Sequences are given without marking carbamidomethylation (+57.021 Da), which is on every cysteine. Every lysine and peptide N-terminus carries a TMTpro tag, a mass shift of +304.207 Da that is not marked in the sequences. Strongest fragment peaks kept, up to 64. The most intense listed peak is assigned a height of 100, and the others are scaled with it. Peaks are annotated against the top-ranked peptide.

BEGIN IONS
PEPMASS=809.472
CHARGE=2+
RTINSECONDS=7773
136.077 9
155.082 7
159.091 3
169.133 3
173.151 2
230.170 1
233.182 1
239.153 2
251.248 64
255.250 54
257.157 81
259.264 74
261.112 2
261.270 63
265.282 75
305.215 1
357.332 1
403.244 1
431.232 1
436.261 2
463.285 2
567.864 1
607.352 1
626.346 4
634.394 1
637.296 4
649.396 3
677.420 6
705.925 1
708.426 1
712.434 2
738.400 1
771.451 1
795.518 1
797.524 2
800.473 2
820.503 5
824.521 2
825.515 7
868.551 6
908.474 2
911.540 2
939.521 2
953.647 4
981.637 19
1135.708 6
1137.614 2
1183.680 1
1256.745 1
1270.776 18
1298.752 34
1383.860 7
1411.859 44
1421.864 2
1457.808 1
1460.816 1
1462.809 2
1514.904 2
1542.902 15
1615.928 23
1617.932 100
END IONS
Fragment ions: y6 = 637.296; b1 = 436.261; b2 = 868.551; b3 = 981.637; b5 = 1135.708; b7 = 1411.859; b8 = 1542.902; a3 = 953.647; a7 = 1383.860; a8 = 1514.904; precursor-H2O++ = 800.473; precursor = 1617.932; Imm-Y = 136.077; cleaved tag = 305.215
Best match: MKLPGYLMG (high)
Mods: only the fixed ones
Formula: C62[13C]14H126N12[15N]4O17S2
Calculated mass: 1616.9279 Da
Explained intensity: 28%
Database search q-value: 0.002
Residues the ladder does not order: P4-G5, Y6-L7

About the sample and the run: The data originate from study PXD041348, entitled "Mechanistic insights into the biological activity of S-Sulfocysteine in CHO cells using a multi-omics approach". The sample was sourced from Cricetulus griseus. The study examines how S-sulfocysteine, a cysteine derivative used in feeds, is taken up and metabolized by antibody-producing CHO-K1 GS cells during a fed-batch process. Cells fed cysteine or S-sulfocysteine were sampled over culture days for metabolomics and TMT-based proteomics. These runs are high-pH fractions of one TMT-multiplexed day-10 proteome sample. The sample: run type: fraction series; strain: CHO-K1 GS; material: cells; extract: tryptic peptides, high pH reversed-phase fraction; fraction: fraction 4. Protein digestion was performed with trypsin. The instrument in this experiment was timsTOF Pro.